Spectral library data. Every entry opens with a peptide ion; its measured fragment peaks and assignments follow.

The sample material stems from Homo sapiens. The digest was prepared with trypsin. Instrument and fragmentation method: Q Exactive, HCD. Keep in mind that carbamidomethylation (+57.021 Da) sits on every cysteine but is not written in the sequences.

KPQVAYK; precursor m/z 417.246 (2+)
<pre>
102.055	356
104.308	805
104.313	387
110.071	465
112.087	273
115.087	420
116.071	466
120.081	761
129.066	366
129.102	5092 "y1-H2O"
130.086	2678 "y1-NH3"
136.076	470 "Y immonium"
147.076	295
147.113	3129 "y1"
158.092	1081
175.119	9999
197.128	330
200.139	299
201.123	522
215.139	1221
218.150	937
226.119	727
240.134	440
243.134	1634
268.129	249
269.124	608
272.171	634
287.135	965
288.202	1573
303.886	325
309.155	312
312.675	245
314.686	1801
325.187	489
353.199	343 "y6²⁺"
356.192	263
359.118	301
365.218	1180
371.239	402
382.208	2118
396.223	497
399.235	988
400.219	1809
408.697	724
408.733	390 "precursor-NH3²⁺"
423.198	314
452.176	606
469.204	630
470.185	498
472.287	747
480.245	332
480.282	286 "y4"
524.318	367 "b5"
559.322	1004
608.298	805
616.270	415
617.259	251
659.313	261
660.365	898
687.306	390
687.381	394 "b6"
705.318	1707
705.391	1927 "y6"
723.329	2660
</pre>
Match confidence: 90%

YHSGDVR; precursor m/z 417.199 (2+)
<pre>
101.636	112
110.067	158
110.071	3423 "H immonium"
126.687	127
129.102	1404
130.086	159
132.163	106
133.086	118
136.076	1170 "Y immonium"
142.098	166
147.112	210
158.092	216 "y1-NH3"
158.396	125
166.061	1395
175.119	1167 "y1"
201.123	174
209.139	146
217.081	180
225.098	443 "internal HS"
228.113	834
257.161	260 "y2-NH3"
260.087	105 "internal SGD"
269.385	113
273.134	1930 "a2"
274.085	119
274.187	9999 "y2"
274.199	110
284.103	1658
301.129	4824 "b2"
303.882	562
319.698	105
320.198	168
326.661	1262 "y6-H2O²⁺"
332.107	139
335.667	3037 "y6²⁺"
379.135	560
388.158	109 "b3"
397.146	1454 "internal HSGD"
399.679	186
408.193	709 "precursor-H2O²⁺"
408.225	159
422.050	107
446.234	594 "y4"
515.256	181 "y5-H2O"
525.172	178
533.267	5439 "y5"
542.198	249 "b5-H2O"
543.183	125
543.248	145
551.980	121
560.208	630 "b5"
588.348	115
589.347	570
670.324	592 "y6"
</pre>
Match confidence: 99%

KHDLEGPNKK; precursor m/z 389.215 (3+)
<pre>
101.108	793 "a1"
102.055	2527 "E immonium"
110.071	4201 "H immonium"
127.087	812
129.102	9999 "y1-H2O"
130.086	2035 "y1-NH3"
147.113	2254 "y1"
175.119	1028
191.098	424 "b3²⁺"
201.123	1218
208.984	509
212.103	402 "internal PN"
215.139	393
223.064	430
226.119	451
227.103	465
231.124	1339
243.146	530 "internal NK"
243.655	1824 "y4²⁺"
249.134	1295 "b2-NH3"
253.093	1595 "internal HD"
256.106	393
266.160	524 "b2"
272.166	2053 "y5²⁺"
275.208	1075 "y2"
281.088	432
284.100	415
289.158	378
298.164	356
302.111	494
303.876	455
323.171	900
327.681	360 "y6-H2O²⁺"
333.188	512
340.672	456 "b6²⁺"
346.517	385 "y9³⁺"
364.161	1340 "b3-NH3"
366.177	417 "internal HDL"
367.538	1028
371.132	369
380.201	404
380.704	1223
381.186	1987 "b3"
383.540	1196 "precursor-NH3³⁺"
394.172	468
446.274	419
450.745	864 "y8²⁺"
459.266	446
477.244	925 "b4-NH3"
486.303	1337 "y4"
492.221	373
494.269	426 "b4"
495.219	866 "internal HDLE"
510.763	408 "y9-NH3²⁺"
519.271	3025 "y9²⁺"
533.303	3911
543.324	4191 "y5"
552.240	339
630.328	889
648.331	5722
654.356	474 "y6-H2O"
672.365	1166 "y6"
785.447	814 "y7"
900.477	810 "y8"
</pre>
Match confidence: 99%

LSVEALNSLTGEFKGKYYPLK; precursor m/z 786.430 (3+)
<pre>
120.081	1369 "F immonium"
129.102	2553 "y1-H2O"
130.086	839 "y1-NH3"
147.113	2286 "y1"
155.118	811
157.133	1105
159.113	2961 "internal SV-CO"
173.128	4519 "a2"
183.113	1804 "b2-H2O"
183.149	1290 "internal PL-CO"
187.108	2170 "internal SV"
201.087	1242 "internal EA"
201.123	7963 "b2"
202.082	926 "internal NS"
211.144	1220 "internal PL"
228.134	929 "internal LN"
229.118	3711 "internal VE"
260.197	920 "y2"
282.181	4743 "b3-H2O"
300.155	2444 "internal VEA"
314.171	818 "internal EAL"
315.166	1247 "internal LNS"
316.150	1981 "internal SVE"
357.249	9999 "y3"
369.176	1246
383.192	832
387.186	1830 "internal SVEA"
429.235	903 "b4"
482.260	1606 "b5-H2O"
500.270	1034 "b5"
520.313	2534 "y4"
665.365	901 "y11²⁺"
665.864	909 "y11²⁺ M+1"
683.377	1191 "y5"
715.886	2005 "y12²⁺"
772.429	1216 "y13²⁺"
815.945	3147 "y14²⁺"
864.457	1660 "y15-NH3²⁺"
868.491	3442 "y7"
872.966	6840 "y15²⁺"
911.435	1417
920.998	1017 "y16-NH3²⁺"
929.507	5800 "y16²⁺"
956.519	1550 "y17-NH3²⁺"
965.025	8105 "y17²⁺"
973.479	1039
996.588	1568 "y8"
1020.542	1857 "y18-H2O²⁺"
1021.042	2829 "y18-NH3²⁺"
1029.547	7089 "y18²⁺"
1074.528	975
1079.080	2751 "y19²⁺"
1114.087	795 "y20-NH3²⁺"
1122.597	2656 "y20²⁺"
1143.658	2151 "y9"
1272.702	790 "y10"
1329.718	3828 "y11"
1388.690	903
1430.765	4797 "y12"
1543.853	1142 "y13"
1572.816	1029
1630.878	1203 "y14"
1701.857	908
1744.917	987 "y15"
</pre>
Match confidence: 99%

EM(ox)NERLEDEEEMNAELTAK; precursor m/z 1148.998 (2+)
<pre>
124.108	468
124.164	219
127.663	505
127.719	431
129.102	623 "y1-H2O"
147.112	634 "y1"
218.150	987 "y2"
303.885	579
319.197	1412 "y3"
381.998	124
432.281	1187 "y4"
561.324	353 "y5"
632.362	183 "y6"
746.403	388 "y7"
801.323	183
833.317	567 "b13²⁺"
836.840	423
859.836	471 "b14-H2O²⁺"
868.837	833 "b14²⁺"
889.419	150 "y15²⁺"
891.901	159
901.357	132
918.402	187 "b7"
924.846	187 "b15-NH3²⁺"
933.355	414 "b15²⁺"
960.560	853
966.879	125
969.426	641 "b8-CH4SO"
999.420	135
1011.470	157
1015.412	179 "b8-H2O"
1033.422	644 "b8"
1065.541	787
1073.979	385
1081.484	191
1084.470	157 "y18²⁺"
1098.465	159 "b9-CH4SO"
1107.991	1729
1116.509	162
1116.997	9999 "precursor-CH4SO²⁺"
1130.997	150
1135.528	123 "y10"
1139.988	1594 "precursor-H2O²⁺"
1176.283	162
1176.950	133
1214.649	131
1244.623	131
1264.567	810 "y11"
1275.509	371
1291.505	398 "b10"
1379.598	143 "y12"
1402.554	159 "b11-H2O"
1420.544	340 "b11"
1422.210	407
1487.592	146 "b12-CH4SO"
1551.585	429 "b12"
1601.638	163 "b13-CH4SO"
1644.725	431
1675.550	122
1736.676	189 "b14"
1801.706	426 "b15-CH4SO"
1865.709	516 "b15"
1914.794	504 "b16-CH4SO"
1978.800	379 "b16"
</pre>
Match confidence: 99%

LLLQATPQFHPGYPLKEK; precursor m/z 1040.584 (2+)
<pre>
101.071	227 "Q immonium"
129.102	917 "y1-H2O"
138.054	222
160.081	448
199.180	1721 "a2"
200.103	486 "internal QA"
208.600	335
227.175	3625 "b2"
242.150	1428 "internal LQ"
268.166	224
276.155	466 "y2"
283.139	425 "internal QAT-H2O"
301.149	395 "internal QAT"
303.879	339
313.186	761 "internal LQA"
340.259	690 "b3"
355.234	667 "internal LLQ"
357.285	591
396.223	231
397.208	431
404.249	554 "y3"
426.270	1136 "internal LLQA"
468.317	519 "b4"
494.331	392
509.308	617
510.243	440 "internal PQFH"
510.293	458
527.317	612
539.355	665 "b5"
614.386	2342 "y5"
622.391	675 "b6-H2O"
640.401	820 "b6"
656.373	432 "internal PGYPLK"
720.884	1544 "y12²⁺"
771.408	594 "y13²⁺"
777.450	325 "y6"
785.413	417
806.928	389 "y14²⁺"
827.381	1001
834.470	587 "y7"
861.949	380 "y15-H2O²⁺"
862.445	1182 "y15-NH3²⁺"
870.957	508 "y15²⁺"
927.497	1543 "y16²⁺"
931.523	6362 "y8"
984.539	407
1012.581	227 "b9"
1031.578	1194 "precursor-H2O²⁺"
1068.584	1068 "y9"
1121.643	347 "a10"
1131.630	416 "b10-H2O"
1149.639	1352 "b10"
1165.614	554
1215.650	755 "y10"
1276.645	388
1422.754	596 "y12-H2O"
1440.760	9999 "y12"
1466.771	882 "b13"
1541.807	2502 "y13"
1594.827	362 "y14-H2O"
1612.848	1963 "y14"
1723.867	408 "y15-NH3"
1740.903	510 "y15"
1853.996	225 "y16"
</pre>
Match confidence: 99%